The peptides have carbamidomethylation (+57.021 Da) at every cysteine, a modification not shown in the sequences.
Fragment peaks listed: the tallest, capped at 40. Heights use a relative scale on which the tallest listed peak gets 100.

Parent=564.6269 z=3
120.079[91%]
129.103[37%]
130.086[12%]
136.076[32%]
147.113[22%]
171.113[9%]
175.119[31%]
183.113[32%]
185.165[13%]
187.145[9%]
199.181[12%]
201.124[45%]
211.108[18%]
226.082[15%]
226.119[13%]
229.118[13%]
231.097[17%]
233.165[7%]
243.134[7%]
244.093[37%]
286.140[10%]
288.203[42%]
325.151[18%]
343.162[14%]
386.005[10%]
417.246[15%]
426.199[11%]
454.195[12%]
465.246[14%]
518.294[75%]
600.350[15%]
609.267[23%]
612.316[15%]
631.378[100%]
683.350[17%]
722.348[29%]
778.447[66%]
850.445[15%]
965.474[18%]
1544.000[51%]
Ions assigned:
* 120.079 = imm(F)
* 175.119 = y1
* 201.124 = a2
* 211.108 = b2-H2O
* 226.082 = int NE-H2O
* 229.118 = b2
* 231.097 = int TE
* 243.134 = int EL
* 244.093 = int NE
* 288.203 = y2
* 325.151 = b3-H2O
* 343.162 = b3
* 417.246 = y3
* 454.195 = b4-H2O
* 518.294 = y4
* 631.378 = y5
* 778.447 = y6
Top candidate: EVNEVTNQFLTELR (secure)
PTMs: none; Precursor mass error: +3.7 ppm; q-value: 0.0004; Protein: Flagellar motor switch protein FliG (FUT82_13045, A0A0B7GRG0); Measured neutral mass: 1690.859 Da; Order not shown by the fragments: E1-V2, E4-Q8

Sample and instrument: The sample: organism: Treponema phagedenis; material: cell pellet. Proteolysis was carried out with trypsin. The peptides were measured on Q Exactive.